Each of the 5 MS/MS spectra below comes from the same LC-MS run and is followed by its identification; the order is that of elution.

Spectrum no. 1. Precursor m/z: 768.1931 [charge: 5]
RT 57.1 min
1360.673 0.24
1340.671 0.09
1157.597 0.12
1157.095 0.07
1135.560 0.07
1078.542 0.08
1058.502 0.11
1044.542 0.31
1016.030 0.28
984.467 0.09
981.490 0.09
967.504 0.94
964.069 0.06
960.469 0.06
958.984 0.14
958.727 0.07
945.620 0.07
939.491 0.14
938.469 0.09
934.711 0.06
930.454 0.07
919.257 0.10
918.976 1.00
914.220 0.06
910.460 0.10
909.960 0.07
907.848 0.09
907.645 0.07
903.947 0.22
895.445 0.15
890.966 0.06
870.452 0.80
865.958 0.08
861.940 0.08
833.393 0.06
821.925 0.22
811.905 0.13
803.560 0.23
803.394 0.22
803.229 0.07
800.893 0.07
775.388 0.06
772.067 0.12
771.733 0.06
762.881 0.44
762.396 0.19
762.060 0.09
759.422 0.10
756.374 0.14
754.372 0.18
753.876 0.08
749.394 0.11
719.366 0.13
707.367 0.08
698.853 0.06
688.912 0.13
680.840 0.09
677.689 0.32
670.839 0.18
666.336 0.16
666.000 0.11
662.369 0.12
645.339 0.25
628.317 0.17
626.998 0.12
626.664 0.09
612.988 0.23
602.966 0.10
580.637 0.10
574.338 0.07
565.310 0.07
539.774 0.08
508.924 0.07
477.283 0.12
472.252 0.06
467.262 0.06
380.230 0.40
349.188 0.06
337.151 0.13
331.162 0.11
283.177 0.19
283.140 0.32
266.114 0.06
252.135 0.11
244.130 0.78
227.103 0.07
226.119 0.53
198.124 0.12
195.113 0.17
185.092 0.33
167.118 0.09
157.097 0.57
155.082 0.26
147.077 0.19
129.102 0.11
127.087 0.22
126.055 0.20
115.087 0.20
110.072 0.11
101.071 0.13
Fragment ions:
147.077,y1 +Q
244.130,y2 +P
628.317,y6
756.374,y7 +Q
981.490,y9 +PQ
1078.542,y10 +P
539.774,y10++
1135.560,y11 +G
1360.673,y13 +PQ
680.840,y13++
821.925,y16++ +PGK
870.452,y17++ +P
580.637,y17+++
918.976,y18++ +P
612.988,y18+++
967.504,y19++ +P
645.339,y19+++
1016.030,y20++ +P
677.689,y20+++
1044.542,y21++ +G
1157.095,y23++ +PQ
771.733,y23+++
185.092,b2 +SP
467.262,b5 +PGK
749.394,b8 +PQG
472.252,b10++ +PP
698.853,b15++
762.881,b16++ +Q
903.947,b19++ +PQG
226.119,y2-H2O
227.103,y2-NH3
861.940,y17-NH3++
910.460,y18-NH3++
958.984,y19-NH3++
753.876,b16-H2O++
754.372,b16-NH3++
157.097,a2
127.087,int. PG-CO
155.082,int. PG
167.118,int. PP-CO
195.113,int. PP
252.135,int. PPG
283.140,int. PQG
283.177,int. PGK
349.188,int. GPPP
380.230,int. PPGK
477.283,int. PPGKP
565.310,int. PGKPQG
574.338,int. PPPPGK
101.071,imm Q
772.067,y23+++ M+1
1157.597,y23++ M+1
Shortlist:
- SPPGKPQGPPPQGGNQPQGPPPPPGKPQGPPQQGGNRPQ, secure, 99%
Modified residues: none | Explained intensity: 70% | Backbone bonds with an ion: 20 of 38 | Protein match: Basic salivary proline-rich protein 1 (PRB1, P04280) | Precursor neutral mass: 3835.929 Da

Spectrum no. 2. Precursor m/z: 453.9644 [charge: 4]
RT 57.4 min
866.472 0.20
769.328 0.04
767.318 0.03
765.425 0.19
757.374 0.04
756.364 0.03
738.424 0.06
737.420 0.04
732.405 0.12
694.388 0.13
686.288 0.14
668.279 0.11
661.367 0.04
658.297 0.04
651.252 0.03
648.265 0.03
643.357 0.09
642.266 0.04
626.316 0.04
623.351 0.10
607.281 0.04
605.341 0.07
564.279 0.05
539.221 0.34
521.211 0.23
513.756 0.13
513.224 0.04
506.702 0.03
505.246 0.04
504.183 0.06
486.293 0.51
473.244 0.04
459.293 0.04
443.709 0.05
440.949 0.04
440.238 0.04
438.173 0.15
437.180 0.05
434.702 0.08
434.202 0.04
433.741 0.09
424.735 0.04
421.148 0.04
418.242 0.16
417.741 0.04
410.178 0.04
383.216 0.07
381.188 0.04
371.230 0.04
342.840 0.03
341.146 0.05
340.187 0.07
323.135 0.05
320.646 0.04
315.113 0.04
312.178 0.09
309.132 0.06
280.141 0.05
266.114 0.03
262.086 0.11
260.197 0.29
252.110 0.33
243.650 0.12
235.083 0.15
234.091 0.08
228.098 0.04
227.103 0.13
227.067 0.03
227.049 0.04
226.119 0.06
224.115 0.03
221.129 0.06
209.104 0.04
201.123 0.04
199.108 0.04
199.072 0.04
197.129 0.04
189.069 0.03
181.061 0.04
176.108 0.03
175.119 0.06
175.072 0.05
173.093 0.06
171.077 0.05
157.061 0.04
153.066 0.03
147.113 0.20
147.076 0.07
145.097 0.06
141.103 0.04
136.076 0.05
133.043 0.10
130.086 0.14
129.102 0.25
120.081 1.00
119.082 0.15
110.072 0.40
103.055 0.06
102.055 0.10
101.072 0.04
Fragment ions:
147.113,y1 +K
260.197,y2 +L
486.293,y4 +PE
243.650,y4++
623.351,y5 +H
312.178,y5++
694.388,y6 +A
765.425,y7 +A
383.216,y7++
866.472,y8 +T
433.741,y8++
513.756,y9++ +C(cam)
342.840,y9+++
564.279,y10++ +T
252.110,b2 +NH
309.132,b3 +G
438.173,b4 +E
539.221,b5 +T
686.288,b6 +F
129.102,y1-H2O
130.086,y1-NH3
371.230,y3-H2O
605.341,y5-H2O
424.735,y8-H2O++
505.246,y9-NH3++
235.083,b2-NH3
421.148,b4-NH3
521.211,b5-H2O
668.279,b6-H2O
769.328,b7-H2O
224.115,a2
410.178,a4
658.297,a6
145.097,int. TA-CO
173.093,int. TA
199.108,int. PE-CO
209.104,int. AH
227.103,int. PE
234.091,int. TC(cam)-CO
262.086,int. TC(cam)
280.141,int. AAH
340.187,int. PEL
381.188,int. TAAH
102.055,imm E
110.072,imm H
120.081,imm F
133.043,imm C(cam)
Shortlist:
- NHGETFTC(cam)TAAHPELK, secure, 99%
Modified residues: carbamidomethylation on C8 | Explained intensity: 72% | Backbone bonds with an ion: 13 of 15 | Precursor neutral mass: 1811.828 Da

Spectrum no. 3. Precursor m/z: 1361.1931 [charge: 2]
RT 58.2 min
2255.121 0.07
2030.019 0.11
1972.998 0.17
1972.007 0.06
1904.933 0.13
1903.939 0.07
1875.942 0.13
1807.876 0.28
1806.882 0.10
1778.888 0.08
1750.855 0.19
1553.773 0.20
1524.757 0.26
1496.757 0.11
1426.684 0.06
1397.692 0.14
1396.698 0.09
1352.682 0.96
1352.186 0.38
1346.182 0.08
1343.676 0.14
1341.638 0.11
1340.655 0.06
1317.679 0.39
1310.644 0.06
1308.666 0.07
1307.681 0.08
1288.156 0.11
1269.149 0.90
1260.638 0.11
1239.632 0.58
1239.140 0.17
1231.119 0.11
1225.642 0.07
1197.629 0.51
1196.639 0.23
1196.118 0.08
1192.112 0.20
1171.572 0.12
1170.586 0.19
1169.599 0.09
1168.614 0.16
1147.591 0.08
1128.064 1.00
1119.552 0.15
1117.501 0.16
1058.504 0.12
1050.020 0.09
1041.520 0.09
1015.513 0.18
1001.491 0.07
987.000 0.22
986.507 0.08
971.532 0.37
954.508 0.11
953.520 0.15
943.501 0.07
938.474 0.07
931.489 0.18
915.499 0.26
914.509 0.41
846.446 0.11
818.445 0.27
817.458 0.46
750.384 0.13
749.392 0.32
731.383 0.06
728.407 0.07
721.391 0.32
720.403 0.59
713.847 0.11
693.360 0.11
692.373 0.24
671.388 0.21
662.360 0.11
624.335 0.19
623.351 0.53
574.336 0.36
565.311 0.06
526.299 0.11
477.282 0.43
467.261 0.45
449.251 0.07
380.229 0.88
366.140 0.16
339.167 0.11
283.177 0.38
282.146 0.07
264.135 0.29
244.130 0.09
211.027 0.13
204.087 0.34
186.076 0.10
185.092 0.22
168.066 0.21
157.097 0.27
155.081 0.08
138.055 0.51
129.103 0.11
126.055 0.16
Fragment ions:
244.130,y2 +PQ
526.299,y5 +PGK
623.351,y6 +P
720.403,y7 +P
817.458,y8 +P
914.509,y9 +P
971.532,y10 +G
1197.629,y12 +PQ(deam)
1496.757,y15 +GNQ
1553.773,y16 +G
1778.888,y18 +PQ
1875.942,y19 +P
938.474,y19++
1972.998,y20 +P
987.000,y20++
2030.019,y21 +G
1015.513,y21++
2255.121,y23 +PQ
1128.064,y23++
1192.112,y24++ +K
1269.149,y26++ +PG
1317.679,y27++ +P
185.092,b2 +SP
282.146,b3 +P
339.167,b4 +G
467.261,b5 +K
692.373,b7 +PQ
749.392,b8 +G
846.446,b9 +P
943.501,b10 +P
1168.614,b12 +PQ
1225.642,b13 +G
1396.698,b15 +GN
1524.757,b16 +Q
1750.855,b18 +PQ(deam)
1807.876,b19 +G
1904.933,b20 +P
1001.491,b21++ +P
1050.020,b22++ +P
1239.632,b26++
1288.156,b27++ +P
954.508,y10-NH3
1308.666,y13-NH3
1119.552,y23-NH3++
1260.638,y26-NH3++
264.135,b3-H2O
449.251,b5-H2O
731.383,b8-H2O
1231.119,b26-NH3++
157.097,a2
1352.186,precursor-H2O++
1352.682,precursor-NH3++
155.081,int. PG
283.177,int. PGK
380.229,int. PPGK
477.282,int. PPGKP
565.311,int. PGKPQG
574.336,int. PPPPGK
1397.692,b15 M+1
Shortlist:
- SPPGKPQGPPPQGGNQPQ(deam)GPPPPPGKPQ, secure, 99%
Modified residues: deamidation on Q18 | Explained intensity: 72% | Backbone bonds with an ion: 21 of 27 | Precursor neutral mass: 2720.372 Da

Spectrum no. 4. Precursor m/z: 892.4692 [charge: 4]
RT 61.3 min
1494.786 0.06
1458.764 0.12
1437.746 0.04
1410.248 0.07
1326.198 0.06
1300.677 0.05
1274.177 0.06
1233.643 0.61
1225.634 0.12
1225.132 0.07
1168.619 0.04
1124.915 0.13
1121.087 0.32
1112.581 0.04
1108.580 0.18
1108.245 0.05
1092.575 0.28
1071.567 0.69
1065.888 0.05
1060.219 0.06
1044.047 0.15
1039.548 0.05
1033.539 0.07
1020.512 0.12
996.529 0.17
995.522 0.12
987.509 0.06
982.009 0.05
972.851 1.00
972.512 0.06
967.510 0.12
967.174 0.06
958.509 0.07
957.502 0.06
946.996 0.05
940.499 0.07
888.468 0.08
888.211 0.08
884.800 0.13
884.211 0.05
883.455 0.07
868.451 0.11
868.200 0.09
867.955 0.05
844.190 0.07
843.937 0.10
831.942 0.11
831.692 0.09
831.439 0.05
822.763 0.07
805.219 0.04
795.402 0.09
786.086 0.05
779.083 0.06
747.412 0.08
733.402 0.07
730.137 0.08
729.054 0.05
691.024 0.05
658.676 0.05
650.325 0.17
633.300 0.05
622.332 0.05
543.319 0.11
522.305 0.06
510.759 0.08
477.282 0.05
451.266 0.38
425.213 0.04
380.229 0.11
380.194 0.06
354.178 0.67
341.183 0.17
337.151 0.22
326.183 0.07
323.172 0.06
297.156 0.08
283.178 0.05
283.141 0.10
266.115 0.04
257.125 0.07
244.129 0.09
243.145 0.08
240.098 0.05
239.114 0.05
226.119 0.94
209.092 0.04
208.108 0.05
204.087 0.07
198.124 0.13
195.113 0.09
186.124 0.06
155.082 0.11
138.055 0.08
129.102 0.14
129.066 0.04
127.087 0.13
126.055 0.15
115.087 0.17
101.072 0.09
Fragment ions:
244.129,y2 +PQ
341.183,y3 +P
1300.677,y12
946.996,y18++
995.522,y19++ +P
1044.047,y20++ +P
1092.575,y21++ +P
1121.087,y22++ +G
1233.643,y24++ +PQ
822.763,y24+++
1326.198,y26++ +GK
1410.248,y28++ +PA
940.499,y28+++
1458.764,y29++ +P
972.851,y29+++
996.529,y30+++ +A
1071.567,y32+++ +PQ
867.955,y34++++ +QQ
226.119,b2 +PQ
354.178,b3 +Q
650.325,b6 +PQA
1108.245,b33+++
129.066,y1-H2O
323.172,y3-H2O
1112.581,y22-NH3++
1225.132,y24-NH3++
208.108,b2-H2O
209.092,b2-NH3
337.151,b3-NH3
633.300,b6-NH3
198.124,a2
326.183,a3
622.332,a6
127.087,int. GP-CO
155.082,int. GP
186.124,int. GK
195.113,int. PP
257.125,int. QQ
283.141,int. PQG
283.178,int. GKP
297.156,int. PQA
380.194,int. PQGP
425.213,int. QPQA
451.266,int. PPAGK
101.072,imm Q
868.200,y34++++ M+1
868.451,y34++++ M+2
1108.580,b33+++ M+1
1225.634,y24-NH3++ M+1
Shortlist:
- PQQPQAPPAGKPQGPPPPPQGGRPPRPAQGQQPPQ picked at isotope +1, probable, 90%
Modified residues: none | Explained intensity: 69% | Backbone bonds with an ion: 16 of 34 | Protein match: Basic salivary proline-rich protein 4 (PRB4, P10163) | Precursor neutral mass: 3565.848 Da (M+1 peak)

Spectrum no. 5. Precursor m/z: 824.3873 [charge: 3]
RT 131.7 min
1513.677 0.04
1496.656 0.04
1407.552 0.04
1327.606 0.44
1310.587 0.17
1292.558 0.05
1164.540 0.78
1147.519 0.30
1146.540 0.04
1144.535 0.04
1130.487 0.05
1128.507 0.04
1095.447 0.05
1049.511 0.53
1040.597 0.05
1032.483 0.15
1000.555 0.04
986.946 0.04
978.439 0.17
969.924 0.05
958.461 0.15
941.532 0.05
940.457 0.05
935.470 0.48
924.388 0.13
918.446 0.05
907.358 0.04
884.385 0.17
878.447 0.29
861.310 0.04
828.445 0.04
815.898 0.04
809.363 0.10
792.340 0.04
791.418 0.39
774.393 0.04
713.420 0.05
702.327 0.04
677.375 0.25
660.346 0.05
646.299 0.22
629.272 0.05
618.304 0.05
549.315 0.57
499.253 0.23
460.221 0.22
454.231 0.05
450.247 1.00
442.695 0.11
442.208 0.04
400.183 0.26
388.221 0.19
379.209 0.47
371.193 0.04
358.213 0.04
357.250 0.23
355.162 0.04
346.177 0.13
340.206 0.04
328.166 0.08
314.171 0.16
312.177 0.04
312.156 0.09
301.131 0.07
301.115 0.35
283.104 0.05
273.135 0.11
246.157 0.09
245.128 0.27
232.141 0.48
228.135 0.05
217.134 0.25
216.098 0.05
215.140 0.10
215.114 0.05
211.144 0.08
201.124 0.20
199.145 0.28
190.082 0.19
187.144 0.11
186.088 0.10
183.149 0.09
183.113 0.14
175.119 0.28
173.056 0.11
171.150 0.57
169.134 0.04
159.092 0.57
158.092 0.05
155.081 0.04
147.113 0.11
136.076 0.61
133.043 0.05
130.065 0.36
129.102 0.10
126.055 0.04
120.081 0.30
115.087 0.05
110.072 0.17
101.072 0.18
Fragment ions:
175.119,y1 +R
232.141,y2 +G
379.209,y3 +F
450.247,y4 +A
549.315,y5 +V
677.375,y6 +Q
791.418,y7 +N
878.447,y8 +S
935.470,y9 +G
1049.511,y10 +N
1164.540,y11 +D
1327.606,y12 +Y
1513.677,y13 +W
986.946,y17++
199.145,b2 +VV
314.171,b3 +D
371.193,b4 +G
499.253,b5 +Q
958.461,b9
1144.535,b10 +W
158.092,y1-NH3
215.114,y2-NH3
660.346,y6-NH3
774.393,y7-NH3
918.446,y9-NH3
1032.483,y10-NH3
1146.540,y11-H2O
1147.519,y11-NH3
1310.587,y12-NH3
1496.656,y13-NH3
978.439,y17-NH3++
940.457,b9-H2O
171.150,a2
173.056,int. DG
186.088,int. GQ
216.098,int. TN
217.134,int. PF-CO
228.135,int. QV
245.128,int. PF
273.135,int. NW-CO
301.115,int. DGQ
301.131,int. NW
328.166,int. PFT-H2O
346.177,int. PFT
400.183,int. VDGQ
460.221,int. PFTN
646.299,int. PFTNW
809.363,int. PFTNWY
101.072,imm Q
120.081,imm F
136.076,imm Y
159.092,imm W
Shortlist:
- VVDGQPFTNWYDNGSNQVAFGR, secure, 99%
Modified residues: none | Explained intensity: 76% | Backbone bonds with an ion: 17 of 21 | Precursor neutral mass: 2470.140 Da

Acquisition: The sample under study is from Homo sapiens. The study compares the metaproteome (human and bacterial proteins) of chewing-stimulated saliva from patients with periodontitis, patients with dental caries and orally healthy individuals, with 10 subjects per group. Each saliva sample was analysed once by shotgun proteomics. Experimental condition: material: stimulated saliva; extract: LysC and trypsin digest; method: nano-LC C18 reversed phase, Q Exactive HF, top12 DDA HCD. Fragmentation mode: HCD.